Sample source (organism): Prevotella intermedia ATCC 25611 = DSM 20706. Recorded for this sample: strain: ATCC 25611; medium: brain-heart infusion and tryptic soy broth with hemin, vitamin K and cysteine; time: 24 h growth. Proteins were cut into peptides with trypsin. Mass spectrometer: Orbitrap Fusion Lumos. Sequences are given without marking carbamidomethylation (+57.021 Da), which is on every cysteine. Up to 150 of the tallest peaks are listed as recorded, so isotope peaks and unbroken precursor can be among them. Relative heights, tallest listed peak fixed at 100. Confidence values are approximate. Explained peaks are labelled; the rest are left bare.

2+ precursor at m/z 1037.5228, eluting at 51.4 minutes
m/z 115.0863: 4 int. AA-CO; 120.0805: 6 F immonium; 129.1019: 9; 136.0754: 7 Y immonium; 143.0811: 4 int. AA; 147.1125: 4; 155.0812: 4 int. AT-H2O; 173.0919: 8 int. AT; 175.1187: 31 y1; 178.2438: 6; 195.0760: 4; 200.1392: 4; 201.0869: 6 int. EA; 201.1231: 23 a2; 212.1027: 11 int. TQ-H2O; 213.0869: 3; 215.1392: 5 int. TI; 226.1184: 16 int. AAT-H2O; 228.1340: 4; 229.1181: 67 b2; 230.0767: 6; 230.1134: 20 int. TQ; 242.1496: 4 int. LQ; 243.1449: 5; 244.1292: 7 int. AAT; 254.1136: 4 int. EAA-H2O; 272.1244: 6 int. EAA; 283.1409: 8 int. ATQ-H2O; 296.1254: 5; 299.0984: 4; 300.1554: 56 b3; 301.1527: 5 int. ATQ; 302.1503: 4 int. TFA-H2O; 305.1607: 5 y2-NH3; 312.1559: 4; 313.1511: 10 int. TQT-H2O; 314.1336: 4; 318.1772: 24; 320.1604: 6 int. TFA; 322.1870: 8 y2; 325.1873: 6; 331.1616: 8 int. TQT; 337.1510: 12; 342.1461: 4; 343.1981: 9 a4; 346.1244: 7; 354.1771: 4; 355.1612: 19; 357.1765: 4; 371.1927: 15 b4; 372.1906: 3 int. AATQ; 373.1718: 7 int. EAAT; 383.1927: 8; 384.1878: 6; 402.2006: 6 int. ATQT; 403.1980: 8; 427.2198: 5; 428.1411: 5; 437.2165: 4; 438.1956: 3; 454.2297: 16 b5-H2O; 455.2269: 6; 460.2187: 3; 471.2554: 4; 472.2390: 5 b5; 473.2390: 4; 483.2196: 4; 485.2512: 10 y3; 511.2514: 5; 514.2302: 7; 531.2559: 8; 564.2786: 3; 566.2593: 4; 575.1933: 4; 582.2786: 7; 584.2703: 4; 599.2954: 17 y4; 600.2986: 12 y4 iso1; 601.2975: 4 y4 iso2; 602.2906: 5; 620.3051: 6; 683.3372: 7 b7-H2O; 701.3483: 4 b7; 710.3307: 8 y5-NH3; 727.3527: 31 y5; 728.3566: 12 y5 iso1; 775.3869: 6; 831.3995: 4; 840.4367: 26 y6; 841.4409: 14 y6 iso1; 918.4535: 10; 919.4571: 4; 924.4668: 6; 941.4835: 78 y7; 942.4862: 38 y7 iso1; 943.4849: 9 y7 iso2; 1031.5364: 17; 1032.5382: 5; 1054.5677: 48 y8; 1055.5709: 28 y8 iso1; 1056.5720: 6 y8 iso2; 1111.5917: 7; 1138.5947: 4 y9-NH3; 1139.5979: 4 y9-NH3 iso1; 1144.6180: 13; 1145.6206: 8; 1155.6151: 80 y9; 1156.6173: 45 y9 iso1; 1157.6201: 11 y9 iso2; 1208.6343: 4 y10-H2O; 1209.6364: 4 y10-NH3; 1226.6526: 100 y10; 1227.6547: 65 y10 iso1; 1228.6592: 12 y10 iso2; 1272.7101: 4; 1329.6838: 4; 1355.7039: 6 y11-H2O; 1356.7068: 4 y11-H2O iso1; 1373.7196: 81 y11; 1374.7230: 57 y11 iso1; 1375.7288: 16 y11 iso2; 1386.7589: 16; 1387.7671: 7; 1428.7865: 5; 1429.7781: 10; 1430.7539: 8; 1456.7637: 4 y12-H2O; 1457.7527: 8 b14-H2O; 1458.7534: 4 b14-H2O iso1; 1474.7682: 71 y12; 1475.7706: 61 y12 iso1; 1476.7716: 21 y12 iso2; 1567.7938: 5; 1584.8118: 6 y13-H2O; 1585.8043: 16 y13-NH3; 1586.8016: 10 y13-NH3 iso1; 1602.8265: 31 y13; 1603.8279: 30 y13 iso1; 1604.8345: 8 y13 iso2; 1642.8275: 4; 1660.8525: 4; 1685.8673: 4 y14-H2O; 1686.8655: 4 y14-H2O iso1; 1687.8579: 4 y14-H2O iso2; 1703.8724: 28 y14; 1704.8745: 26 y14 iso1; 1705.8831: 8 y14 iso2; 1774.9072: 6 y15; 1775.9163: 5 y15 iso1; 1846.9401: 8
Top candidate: VEAATQTFATITLQNYFR, 90%
Modifications: none
Theoretical neutral mass: 2073.0531 Da
Mass error: -10.6 ppm
Organism: Prevotella intermedia
Measured neutral mass: 2073.031 Da
Residues the ladder does not order: V1-E2